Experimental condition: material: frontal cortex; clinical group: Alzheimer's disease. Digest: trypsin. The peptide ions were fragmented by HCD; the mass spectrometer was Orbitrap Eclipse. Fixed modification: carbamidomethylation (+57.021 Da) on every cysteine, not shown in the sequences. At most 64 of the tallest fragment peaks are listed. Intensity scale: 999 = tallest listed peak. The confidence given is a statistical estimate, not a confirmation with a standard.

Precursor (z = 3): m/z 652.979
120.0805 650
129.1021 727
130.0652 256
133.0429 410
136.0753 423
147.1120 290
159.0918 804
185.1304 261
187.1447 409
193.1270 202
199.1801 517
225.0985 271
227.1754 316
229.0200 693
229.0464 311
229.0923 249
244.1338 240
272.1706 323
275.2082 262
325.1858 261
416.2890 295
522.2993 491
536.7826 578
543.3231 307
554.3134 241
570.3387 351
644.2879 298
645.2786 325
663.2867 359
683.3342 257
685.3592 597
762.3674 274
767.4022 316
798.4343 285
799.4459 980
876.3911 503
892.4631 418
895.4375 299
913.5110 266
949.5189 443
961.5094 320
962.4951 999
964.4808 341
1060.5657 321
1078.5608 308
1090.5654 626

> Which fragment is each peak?
ion	m/z
y1 +K	147.1120
y2 +K	275.2082
y6	767.4022
y7 +Q	895.4375
b2 +HS	225.0985
b6	663.2867
b7 +V	762.3674
b8 +N	876.3911
y1-H2O	129.1021
b6-H2O	645.2786
b11-H2O++	644.2879
imm F	120.0805
imm Y	136.0753
imm W	159.0918

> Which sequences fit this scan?
HSFFSGVNWQDVYDKK - 0.99

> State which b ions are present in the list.
b2, b6, b7 and b8.

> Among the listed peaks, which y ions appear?
y1, y2, y6 and y7.

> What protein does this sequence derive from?
RAC-gamma serine/threonine-protein kinase (AKT3, Q9Y243), residues 402 to 417.

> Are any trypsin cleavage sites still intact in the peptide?
The count is 1, after K15.